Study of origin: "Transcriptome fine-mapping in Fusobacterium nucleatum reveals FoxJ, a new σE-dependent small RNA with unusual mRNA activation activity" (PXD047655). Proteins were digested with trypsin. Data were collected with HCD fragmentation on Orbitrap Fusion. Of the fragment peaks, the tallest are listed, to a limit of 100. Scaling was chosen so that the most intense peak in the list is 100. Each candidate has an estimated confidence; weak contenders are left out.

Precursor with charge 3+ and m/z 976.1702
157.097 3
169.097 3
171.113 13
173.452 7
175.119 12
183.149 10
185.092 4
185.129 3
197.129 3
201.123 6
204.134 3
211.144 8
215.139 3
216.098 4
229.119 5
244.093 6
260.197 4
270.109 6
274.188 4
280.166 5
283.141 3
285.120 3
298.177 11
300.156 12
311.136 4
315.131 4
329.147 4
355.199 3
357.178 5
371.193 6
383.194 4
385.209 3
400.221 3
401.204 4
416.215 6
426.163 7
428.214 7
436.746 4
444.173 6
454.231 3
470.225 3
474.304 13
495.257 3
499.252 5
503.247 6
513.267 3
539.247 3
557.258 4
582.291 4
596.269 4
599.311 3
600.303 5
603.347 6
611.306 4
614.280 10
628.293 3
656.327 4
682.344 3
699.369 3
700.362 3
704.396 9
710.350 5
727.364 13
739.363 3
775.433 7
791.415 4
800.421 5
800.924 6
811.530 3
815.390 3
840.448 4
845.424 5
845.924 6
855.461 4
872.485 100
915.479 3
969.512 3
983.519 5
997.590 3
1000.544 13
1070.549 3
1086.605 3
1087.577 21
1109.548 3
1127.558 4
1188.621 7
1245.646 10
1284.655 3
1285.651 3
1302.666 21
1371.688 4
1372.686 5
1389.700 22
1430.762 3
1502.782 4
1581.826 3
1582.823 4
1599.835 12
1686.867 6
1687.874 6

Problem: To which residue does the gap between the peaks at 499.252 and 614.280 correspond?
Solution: The gap equals 115.028 and corresponds to aspartate (D), which has a residue mass of 115.027.

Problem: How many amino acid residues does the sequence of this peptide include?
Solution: It contains 30 residues.

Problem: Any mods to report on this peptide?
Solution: None to report.

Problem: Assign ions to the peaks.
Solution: internal SP-CO at 157.097, internal PA at 169.097, b2 at 171.113, y1 at 175.119, internal PL-CO at 183.149, internal SP at 185.092, internal AI at 185.129, internal IS at 201.123, internal PL at 211.144, internal SQ at 216.098, internal VE at 229.119, internal GAD at 244.093, y2 at 274.188, internal ISP-H2O at 280.166, internal ISP at 298.177, b3 at 300.156, internal AGAD at 315.131, internal EAGA at 329.147, internal PLSG at 355.199, internal VEAG at 357.178, b4 at 371.193, internal SPLS at 385.209, a5 at 400.221, internal IDTA at 401.204, b5 at 428.214, y8^2 at 436.746, y4 at 474.304, b6 at 499.252, internal PLSGGT at 513.267, b7-H2O at 596.269, y5 at 603.347, b7 at 614.280, a8 at 699.369, y6 at 704.396, b8 at 727.364, y7 at 775.433, y16-H2O^2 at 791.415, y16^2 at 800.421, y16^2 iso1 at 800.924, b9 at 840.448, y8-NH3 at 855.461, y8 at 872.485, y9-NH3 at 983.519, y9 at 1000.544, y10-NH3 at 1070.549, y10 at 1087.577, b12-H2O at 1109.548, b12 at 1127.558, y11 at 1188.621, y12 at 1245.646, y13-H2O at 1284.655, y13-NH3 at 1285.651, y13 at 1302.666, y14-H2O at 1371.688, y14-H2O iso1 at 1372.686, y14 at 1389.700, y15 at 1502.782, y16-H2O at 1581.826, y16-NH3 at 1582.823, y16 at 1599.835, y17 at 1686.867, y17 iso1 at 1687.874

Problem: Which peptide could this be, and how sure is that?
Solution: AVEAGADIIDTAISPLSGGTSQPATESIVR 0.99

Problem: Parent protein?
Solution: HMGL-like protein (oadA, D5RB19), residues 218 to 247.

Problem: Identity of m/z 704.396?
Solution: The peak at m/z 704.396 belongs to y6, i.e. the last 6 residues (TESIVR), charge 1+.